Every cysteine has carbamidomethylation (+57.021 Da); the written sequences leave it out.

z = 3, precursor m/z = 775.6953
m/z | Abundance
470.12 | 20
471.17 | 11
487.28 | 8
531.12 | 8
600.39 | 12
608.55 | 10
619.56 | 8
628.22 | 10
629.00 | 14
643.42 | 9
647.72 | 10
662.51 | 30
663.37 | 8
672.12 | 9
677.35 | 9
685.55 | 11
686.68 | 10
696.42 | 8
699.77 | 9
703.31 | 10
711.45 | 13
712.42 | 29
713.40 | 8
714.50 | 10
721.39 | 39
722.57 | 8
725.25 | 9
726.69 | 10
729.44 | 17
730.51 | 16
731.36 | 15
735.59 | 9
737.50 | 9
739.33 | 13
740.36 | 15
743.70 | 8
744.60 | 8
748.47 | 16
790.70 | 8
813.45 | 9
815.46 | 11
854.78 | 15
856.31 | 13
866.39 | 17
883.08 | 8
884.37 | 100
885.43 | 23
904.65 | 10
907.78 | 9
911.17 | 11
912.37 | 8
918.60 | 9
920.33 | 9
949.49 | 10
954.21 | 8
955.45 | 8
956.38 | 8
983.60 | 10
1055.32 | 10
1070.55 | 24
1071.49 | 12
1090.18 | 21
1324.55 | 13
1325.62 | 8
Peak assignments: 487.28 b(4); 600.39 b(5); 628.22 b(11)^2 or y(11)^2; 672.12 b(12)^2; 696.42 b(6)-18; 712.42 b(13)-18^2; 714.50 b(6); 721.39 y(6); 722.57 y(6)+i; 813.45 b(7); 866.39 y(7)-18; 884.37 y(7); 885.43 y(7)+i; 920.33 y(16)^2; 955.45 y(17)^2; 983.60 y(8); 1070.55 y(9); 1090.18 b(19)^2
Candidate peptides:
#1 DNWALNVEELASVYDECVAK	0.99
Modifications: only the fixed ones | Elemental formula: C101H153N25O36S | Monoisotopic mass: 2324.0631 Da | Precursor error: +0.4 ppm | Share of listed intensity explained: 41% | Bonds covered: 10 of 19 | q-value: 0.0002 | Protein match: Alanine aminotransferase (TCDM_05026, V5BJS7) | Organism: Trypanosoma cruzi | Order not shown by the fragments: D1-W3, E8-A11, D15-A19

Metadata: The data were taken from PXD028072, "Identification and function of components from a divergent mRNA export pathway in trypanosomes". The analysed material came from Trypanosoma cruzi Dm28c. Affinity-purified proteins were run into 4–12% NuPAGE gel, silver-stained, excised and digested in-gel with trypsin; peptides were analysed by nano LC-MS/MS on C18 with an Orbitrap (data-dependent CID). Experimental condition: strain: Dm28c; genotype: wild type. Peptides were produced with trypsin as the protease. The instrument was LTQ Orbitrap XL ETD. Low-resolution MS/MS; allow 0.5 m/z on fragment masses.